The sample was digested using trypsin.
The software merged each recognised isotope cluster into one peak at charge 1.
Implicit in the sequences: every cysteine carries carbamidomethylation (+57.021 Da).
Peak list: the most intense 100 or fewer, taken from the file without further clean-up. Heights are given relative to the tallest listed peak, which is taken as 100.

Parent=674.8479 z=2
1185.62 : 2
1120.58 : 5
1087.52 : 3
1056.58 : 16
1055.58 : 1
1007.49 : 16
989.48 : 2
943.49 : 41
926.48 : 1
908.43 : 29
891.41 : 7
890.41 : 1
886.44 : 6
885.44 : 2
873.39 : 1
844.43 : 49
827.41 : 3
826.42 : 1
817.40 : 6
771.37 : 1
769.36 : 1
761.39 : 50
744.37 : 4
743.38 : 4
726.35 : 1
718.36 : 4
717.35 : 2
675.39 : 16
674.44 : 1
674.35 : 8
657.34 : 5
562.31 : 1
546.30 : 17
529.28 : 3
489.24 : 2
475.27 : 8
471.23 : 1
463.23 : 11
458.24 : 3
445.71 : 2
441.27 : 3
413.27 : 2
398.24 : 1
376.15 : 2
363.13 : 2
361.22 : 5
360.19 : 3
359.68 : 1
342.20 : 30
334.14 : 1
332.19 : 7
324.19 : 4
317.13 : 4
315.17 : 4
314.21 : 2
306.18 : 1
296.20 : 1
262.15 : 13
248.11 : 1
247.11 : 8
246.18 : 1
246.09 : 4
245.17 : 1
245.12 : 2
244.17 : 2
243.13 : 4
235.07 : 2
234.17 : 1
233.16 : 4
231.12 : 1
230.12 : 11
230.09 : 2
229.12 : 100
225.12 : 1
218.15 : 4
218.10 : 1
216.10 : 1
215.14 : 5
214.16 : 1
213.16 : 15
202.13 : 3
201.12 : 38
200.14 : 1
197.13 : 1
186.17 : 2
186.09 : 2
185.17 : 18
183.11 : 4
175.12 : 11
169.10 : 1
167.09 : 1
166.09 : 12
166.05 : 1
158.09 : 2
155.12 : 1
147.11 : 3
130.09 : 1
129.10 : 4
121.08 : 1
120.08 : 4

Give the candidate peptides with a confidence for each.
VEIVM[Oxidation]SQANVSR - confident

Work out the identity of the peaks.
229.12 b2, 761.39 y7, 844.43 y8-CH4SO, 943.49 y9-CH4SO, 201.12 a2, 342.20 b3, 908.43 y8, 185.17 IV-CO internal, 546.30 y5, 1007.49 y9, 1056.58 y10-CH4SO, 213.16 IV internal, 262.15 y2, 230.12 b2 13C, 175.12 y1, 247.11 VM[Oxidation] internal, 475.27 y4, 891.41 y8-NH3, 215.14 EI-CO internal, 1120.58 y10, 361.22 y3, 243.13 EI internal, 743.38 y7-H2O, 744.37 y7-NH3, 324.19 b3-H2O, 202.13 a2 13C, 458.24 y4-NH3, 360.19 IVM[Oxidation] internal, 441.27 b4, 245.12 y2-NH3, 314.21 a3, 363.13 M[Oxidation]SQ internal, 989.48 y9-H2O, 235.07 M[Oxidation]S internal, 158.09 y1-NH3, 413.27 a4, 445.71 y8-H2O++, 186.17 IV-CO internal 13C, 1185.62 y11-CH4SO, 489.24 EIVM[Oxidation] internal, 186.09 AN internal, 334.14 VM[Oxidation]S internal, 214.16 IV internal 13C, 890.41 y8-H2O, 216.10 SQ internal, 231.12 b2 13C2, 248.11 VM[Oxidation] internal 13C, 225.12 EI-H2O internal

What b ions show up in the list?
b2, b3 and b4.

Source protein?
Nascent polypeptide-associated complex subunit alpha (LOC118280025, A0A2H1W3F3, Spodoptera frugiperda), residues 177 to 188 (shared; other genes: 1).

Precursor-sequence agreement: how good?
We calculate m/z 674.8481, so the error is -0.3 ppm.